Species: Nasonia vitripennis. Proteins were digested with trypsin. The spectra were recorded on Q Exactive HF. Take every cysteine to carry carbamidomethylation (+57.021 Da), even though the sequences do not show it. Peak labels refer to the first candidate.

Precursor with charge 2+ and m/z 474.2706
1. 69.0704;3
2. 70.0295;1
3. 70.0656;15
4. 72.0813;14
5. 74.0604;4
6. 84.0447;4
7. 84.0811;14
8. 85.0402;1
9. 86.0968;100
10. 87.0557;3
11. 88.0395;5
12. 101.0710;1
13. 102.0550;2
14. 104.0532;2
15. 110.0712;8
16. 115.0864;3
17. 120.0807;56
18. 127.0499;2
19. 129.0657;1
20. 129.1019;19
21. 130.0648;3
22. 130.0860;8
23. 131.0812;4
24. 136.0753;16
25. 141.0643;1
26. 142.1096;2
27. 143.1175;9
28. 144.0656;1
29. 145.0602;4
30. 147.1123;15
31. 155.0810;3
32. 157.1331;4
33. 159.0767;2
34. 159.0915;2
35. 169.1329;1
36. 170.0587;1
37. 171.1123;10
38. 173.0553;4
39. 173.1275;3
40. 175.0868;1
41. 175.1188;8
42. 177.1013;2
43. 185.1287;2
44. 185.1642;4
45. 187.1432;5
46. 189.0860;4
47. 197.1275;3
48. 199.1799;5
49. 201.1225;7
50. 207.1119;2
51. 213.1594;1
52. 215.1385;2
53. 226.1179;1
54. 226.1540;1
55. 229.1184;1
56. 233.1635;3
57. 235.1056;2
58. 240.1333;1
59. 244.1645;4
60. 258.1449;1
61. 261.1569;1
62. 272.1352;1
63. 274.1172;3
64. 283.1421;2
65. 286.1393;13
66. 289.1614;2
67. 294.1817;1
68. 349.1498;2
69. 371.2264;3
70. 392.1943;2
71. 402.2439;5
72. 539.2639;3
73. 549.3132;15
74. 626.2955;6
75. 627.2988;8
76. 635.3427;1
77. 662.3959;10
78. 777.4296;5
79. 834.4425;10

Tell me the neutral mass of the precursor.
The m/z less the proton mass (1.00728), all multiplied by 2, is 946.527 Da.

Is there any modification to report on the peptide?
Negative.

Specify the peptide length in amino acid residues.
8 amino acid residues.

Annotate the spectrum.
86.0968,imm L/I
120.0807,imm F
549.3132,y4
286.1393,b3
834.4425,y7
662.3959,y5
171.1123,b2
143.1175,a2
175.1188,y1
201.1225,internal DL-CO
88.0395,imm D
402.2439,y3
777.4296,y6
145.0602,internal GD-CO
173.0553,internal GD
233.1635,internal LF-CO
87.0557,imm N
289.1614,y2
229.1184,internal DL
258.1449,a3
261.1569,internal LF
272.1352,y2-NH3

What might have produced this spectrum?
IGDLFLNR
Posterior probability: 99%

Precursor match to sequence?
The m/z should be 474.2691 in theory, so the error is +3.2 ppm.

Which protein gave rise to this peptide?
non-specific serine/threonine protein kinase (A0A7M7QB68), residues 145 to 152 (shared; other genes: 4).

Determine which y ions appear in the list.
y1, y2, y3, y4, y5, y6 and y7.